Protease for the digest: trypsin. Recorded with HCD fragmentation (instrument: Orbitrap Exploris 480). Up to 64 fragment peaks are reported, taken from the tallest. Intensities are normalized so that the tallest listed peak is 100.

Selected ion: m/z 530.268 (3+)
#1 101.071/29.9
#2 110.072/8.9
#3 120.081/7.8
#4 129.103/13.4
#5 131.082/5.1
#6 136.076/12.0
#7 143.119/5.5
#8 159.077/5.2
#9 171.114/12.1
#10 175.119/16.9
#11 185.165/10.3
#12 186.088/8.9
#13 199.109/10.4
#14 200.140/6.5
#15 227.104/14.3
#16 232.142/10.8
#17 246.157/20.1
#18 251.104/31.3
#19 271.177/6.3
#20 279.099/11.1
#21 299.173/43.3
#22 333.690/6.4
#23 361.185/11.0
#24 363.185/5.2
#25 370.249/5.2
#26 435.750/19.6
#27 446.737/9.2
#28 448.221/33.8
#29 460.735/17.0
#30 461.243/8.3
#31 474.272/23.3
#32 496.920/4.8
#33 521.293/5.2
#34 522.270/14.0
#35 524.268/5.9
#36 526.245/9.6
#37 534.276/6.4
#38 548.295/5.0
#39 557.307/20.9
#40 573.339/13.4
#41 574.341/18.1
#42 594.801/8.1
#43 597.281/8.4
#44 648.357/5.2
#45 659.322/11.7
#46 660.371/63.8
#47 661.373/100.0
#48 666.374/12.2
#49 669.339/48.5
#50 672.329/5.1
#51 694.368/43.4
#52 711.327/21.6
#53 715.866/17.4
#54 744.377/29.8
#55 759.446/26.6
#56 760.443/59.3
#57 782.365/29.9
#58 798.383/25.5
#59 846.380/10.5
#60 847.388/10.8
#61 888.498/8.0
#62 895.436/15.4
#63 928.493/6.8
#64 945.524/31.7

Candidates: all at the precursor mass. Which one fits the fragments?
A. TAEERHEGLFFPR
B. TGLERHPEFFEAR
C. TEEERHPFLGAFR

Best fit: B

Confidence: confident
Peak assignments:
* 175.12 = y1
* 246.16 = y2
* 522.27 = y4
* 669.34 = y5
* 798.38 = y6
* 895.44 = y7
* 448.22 = y7++
* 594.80 = y9++
* 659.32 = y10++
* 715.87 = y11++
* 744.38 = y12++
* 159.08 = b2
* 557.31 = b5
* 694.37 = b6
* 460.74 = b8++
* 672.33 = b11++
* 131.08 = a2
* 666.37 = a6
* 524.27 = p-H2O+++
* 110.07 = H immonium
* 120.08 = F immonium
Probable co-eluting peptide: DYANAYGMR, charge 2, m/z 530.73; its peaks: b2 279.10, y3 363.19, y4 526.25, y5 597.28, y6 711.33, y7 782.37